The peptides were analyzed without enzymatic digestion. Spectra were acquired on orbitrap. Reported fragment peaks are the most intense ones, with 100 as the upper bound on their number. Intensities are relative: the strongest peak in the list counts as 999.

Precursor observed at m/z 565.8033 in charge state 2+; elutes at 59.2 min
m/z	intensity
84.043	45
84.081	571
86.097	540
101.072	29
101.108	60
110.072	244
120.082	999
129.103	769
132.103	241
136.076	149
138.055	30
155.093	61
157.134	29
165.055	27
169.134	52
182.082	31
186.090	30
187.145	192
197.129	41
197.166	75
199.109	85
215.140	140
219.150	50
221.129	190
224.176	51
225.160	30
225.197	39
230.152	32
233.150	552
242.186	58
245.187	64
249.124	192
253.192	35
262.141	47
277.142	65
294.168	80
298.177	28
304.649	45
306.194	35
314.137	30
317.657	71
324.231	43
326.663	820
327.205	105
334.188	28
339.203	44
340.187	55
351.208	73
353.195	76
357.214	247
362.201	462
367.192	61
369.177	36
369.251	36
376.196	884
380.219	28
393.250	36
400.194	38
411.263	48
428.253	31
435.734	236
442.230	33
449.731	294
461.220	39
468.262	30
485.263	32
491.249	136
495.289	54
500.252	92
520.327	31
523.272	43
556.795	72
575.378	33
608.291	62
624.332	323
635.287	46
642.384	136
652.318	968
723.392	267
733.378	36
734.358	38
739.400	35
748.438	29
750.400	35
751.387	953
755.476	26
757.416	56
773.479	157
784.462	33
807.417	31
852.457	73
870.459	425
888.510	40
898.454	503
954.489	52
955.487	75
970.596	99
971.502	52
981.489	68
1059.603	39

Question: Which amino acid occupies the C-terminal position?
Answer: Leucine or isoleucine, L/I.

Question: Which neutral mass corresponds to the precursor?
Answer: Multiplying (m/z − 1.00728) by 2 gives a neutral mass of 1129.592 Da.

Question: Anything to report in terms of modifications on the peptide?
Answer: None to report.

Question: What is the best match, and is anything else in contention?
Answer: HRQTEVFTL
Estimated probability: 99%

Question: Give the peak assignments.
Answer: 132.103 = y1, 233.150 = y2, 380.219 = y3, 294.168 = b2, 523.272 = b4, 262.141 = b4(2+), 652.318 = b5, 326.663 = b5(2+), 751.387 = b6, 376.196 = b6(2+), 898.454 = b7, 449.731 = b7(2+), 500.252 = b8(2+), 215.140 = y2-H2O, 277.142 = b2-NH3, 635.287 = b5-NH3, 317.657 = b5-H2O(2+), 733.378 = b6-H2O, 734.358 = b6-NH3, 367.192 = b6-H2O(2+), 981.489 = b8-H2O, 491.249 = b8-H2O(2+), 723.392 = a6, 870.459 = a7, 556.795 = precursor-H2O(2+), 221.129 = int(FT-CO), 249.124 = int(FT), 84.043 = imm. E-H2O, 86.097 = imm. L/I, 101.072 = imm. Q, 110.072 = imm. H, 120.082 = imm. F
Another precursor seems to contribute: KLDPTKTTLL (2+, m/z 565.35): 242.186 = b2, 245.187 = y2, 357.214 = b3, 575.378 = y5, 773.479 = y7, 784.462 = b7, 888.510 = y8